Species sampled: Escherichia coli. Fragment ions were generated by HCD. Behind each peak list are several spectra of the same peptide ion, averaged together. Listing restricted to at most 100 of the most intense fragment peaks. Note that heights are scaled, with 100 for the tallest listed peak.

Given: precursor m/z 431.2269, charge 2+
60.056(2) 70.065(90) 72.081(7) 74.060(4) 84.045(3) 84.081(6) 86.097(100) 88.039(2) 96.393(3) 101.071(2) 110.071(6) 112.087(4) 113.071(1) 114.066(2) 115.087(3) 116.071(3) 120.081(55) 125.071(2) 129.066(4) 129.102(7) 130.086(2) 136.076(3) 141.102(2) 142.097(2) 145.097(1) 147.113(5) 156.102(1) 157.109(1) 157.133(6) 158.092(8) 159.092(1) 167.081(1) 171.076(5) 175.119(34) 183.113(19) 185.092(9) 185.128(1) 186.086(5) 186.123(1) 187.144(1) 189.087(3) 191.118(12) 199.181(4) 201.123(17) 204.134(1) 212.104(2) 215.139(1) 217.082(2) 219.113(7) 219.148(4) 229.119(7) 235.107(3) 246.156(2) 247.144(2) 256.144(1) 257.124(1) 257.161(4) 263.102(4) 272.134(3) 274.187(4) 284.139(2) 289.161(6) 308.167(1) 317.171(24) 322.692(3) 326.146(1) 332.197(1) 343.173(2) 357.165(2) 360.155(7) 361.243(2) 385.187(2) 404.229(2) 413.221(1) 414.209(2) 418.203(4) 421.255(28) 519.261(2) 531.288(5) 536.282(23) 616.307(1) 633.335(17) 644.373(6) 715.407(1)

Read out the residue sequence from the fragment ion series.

Neutral mass 860.439 Da (precursor m/z 431.2269, 2+).

Starting from water plus a proton (19.018), the y series reads from the C-terminus:
y1 175.119: +156.101 = R
y2 274.187: +99.068 = V
y3 421.255: +147.068 = F
y4 536.282: +115.027 = D
y5 633.335: +97.053 = P
Taking the last y ion from MH+ leaves 228.11 = a gap, perhaps D + L/I, or E + V, or M + P

These steps get as far as (228.11 Da)PDFVR, leaving the gaps open.

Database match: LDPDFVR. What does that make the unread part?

228.11: LD, 228.111 by calculation
Peptide mass: 860.439 Da (calculated).

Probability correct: 99%
Peak annotations: 86.097 -> imm. L/I; 70.065 -> imm. P; 120.081 -> imm. F; 175.119 -> y1; 421.255 -> y3; 317.171 -> y5++; 536.282 -> y4; 633.335 -> y5; 201.123 -> a2; 158.092 -> y1-NH3; 72.081 -> imm. V; 360.155 -> internal PDF; 229.119 -> b2; 219.148 -> internal FV-CO; 274.187 -> y2; 257.161 -> y2-NH3; 263.102 -> internal DF; 112.087 -> imm. R-NH3; 235.107 -> internal DF-CO; 247.144 -> internal FV; 404.229 -> y3-NH3; 88.039 -> imm. D; 519.261 -> y4-NH3; 157.109 -> y1-H2O; 616.307 -> y5-NH3